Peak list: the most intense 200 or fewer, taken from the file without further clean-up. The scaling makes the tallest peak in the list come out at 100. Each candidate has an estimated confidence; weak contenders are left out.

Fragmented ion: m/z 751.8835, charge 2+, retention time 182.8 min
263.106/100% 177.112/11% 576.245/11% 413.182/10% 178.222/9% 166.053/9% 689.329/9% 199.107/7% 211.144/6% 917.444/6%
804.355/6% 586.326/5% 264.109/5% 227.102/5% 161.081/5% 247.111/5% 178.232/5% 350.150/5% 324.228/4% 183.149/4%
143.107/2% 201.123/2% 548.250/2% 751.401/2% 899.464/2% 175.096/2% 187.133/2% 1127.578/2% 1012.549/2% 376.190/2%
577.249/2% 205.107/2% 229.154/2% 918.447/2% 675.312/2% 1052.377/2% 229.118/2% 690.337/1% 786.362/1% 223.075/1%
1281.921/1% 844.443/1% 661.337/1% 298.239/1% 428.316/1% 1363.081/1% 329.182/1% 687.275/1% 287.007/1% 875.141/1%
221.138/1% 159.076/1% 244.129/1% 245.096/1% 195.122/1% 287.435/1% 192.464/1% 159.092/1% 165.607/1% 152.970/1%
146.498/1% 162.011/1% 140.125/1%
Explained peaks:
y1 +M[Oxidation]	166.053
y2 +P	263.106
y3 +I	376.190
y5 +PI	586.326
b2 +VE	229.118
b6	804.355
b7 +I	917.444
b9 +PI	1127.578
y2-CH4SO	199.107
y2-H2O	245.096
a2	201.123
IP-CO internal	183.149
IP internal	211.144
EP internal	227.102
IPI internal	324.228
WY internal	350.150
PEW internal	413.182
PEWY internal	576.245
PEWYI internal	689.329
W immonium	159.092
y2 isotope	264.109
PEWY internal isotope	577.249
PEWYI internal isotope	690.337
b7 isotope	918.447
Call: VEPEWYIPIIPM[Oxidation] (prob. 95%)
Modifications: oxidation on M12
Molecular formula: C73H107N13O19S
Error: -0.2 ppm
Matched intensity: 71%
Observed mass: 1501.752 Da
Cleavage: one end was not made by the enzyme
Order not fixed by the main ion series: V1-E2, P3-Y6, P8-I9

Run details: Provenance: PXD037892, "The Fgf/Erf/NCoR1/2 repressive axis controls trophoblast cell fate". Origin (species): Mus musculus. Anti-FLAG M2 co-immunoprecipitation from nuclear extracts of Tbl1x-3xFlag trophoblast stem cells; on-bead trypsin/LysC digestion; nano RSLC coupled to Orbitrap Fusion Lumos or Q Exactive HF. Sample details: strain: TSGFP trophoblast stem cell line; material: trophoblast stem cells; genotype: Tbl1x-3xFlag overexpression; treatment: PD0325901; dose: 3 µM; extract: anti-FLAG co-immunoprecipitation of nuclear extract, on-bead digest; method: Orbitrap Fusion Lumos. enzyme=trypsin. Fragmentation technique: HCD.